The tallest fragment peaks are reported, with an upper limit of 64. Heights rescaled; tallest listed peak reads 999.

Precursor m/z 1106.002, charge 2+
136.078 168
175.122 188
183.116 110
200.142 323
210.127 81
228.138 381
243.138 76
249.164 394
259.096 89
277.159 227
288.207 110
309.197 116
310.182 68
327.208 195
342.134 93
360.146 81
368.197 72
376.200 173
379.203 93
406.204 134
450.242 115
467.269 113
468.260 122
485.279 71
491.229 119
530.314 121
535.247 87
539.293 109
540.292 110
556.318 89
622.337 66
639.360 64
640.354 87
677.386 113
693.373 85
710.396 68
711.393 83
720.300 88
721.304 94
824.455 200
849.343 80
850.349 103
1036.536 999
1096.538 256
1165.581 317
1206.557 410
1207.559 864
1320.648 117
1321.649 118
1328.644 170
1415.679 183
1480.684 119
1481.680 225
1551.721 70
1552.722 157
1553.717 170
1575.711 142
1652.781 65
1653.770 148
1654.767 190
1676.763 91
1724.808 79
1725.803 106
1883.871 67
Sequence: YIEETC[Carbamidomethyl]SYEPDFFNQIR
ID confidence: very strong, 99%
Could also be: nothing close
Theoretical neutral mass: 2209.9626 Da
Matched intensity: 37%
Cleavages seen: 13 of 16
Order taken from the database: Y1-I2, P10-D11, N14-Q15
What each peak is: 175.122 y1, 288.207 y2, 530.314 y4, 677.386 y5, 824.455 y6, 1036.536 y8, 1165.581 y9, 1328.644 y10, 1415.679 y11, 1575.711 y12, 1676.763 y13, 277.159 b2, 406.204 b3, 535.247 b4, 249.164 a2, 342.134 int EPD, 360.146 int EET, 136.078 imm. Y

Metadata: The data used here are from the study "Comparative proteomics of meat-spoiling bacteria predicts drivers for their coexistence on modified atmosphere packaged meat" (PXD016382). Sample details: material: bacterial cells; medium: meat simulation medium; time: exponential growth phase. Digestion protease: trypsin. Acquired on Q Exactive HF-X with HCD.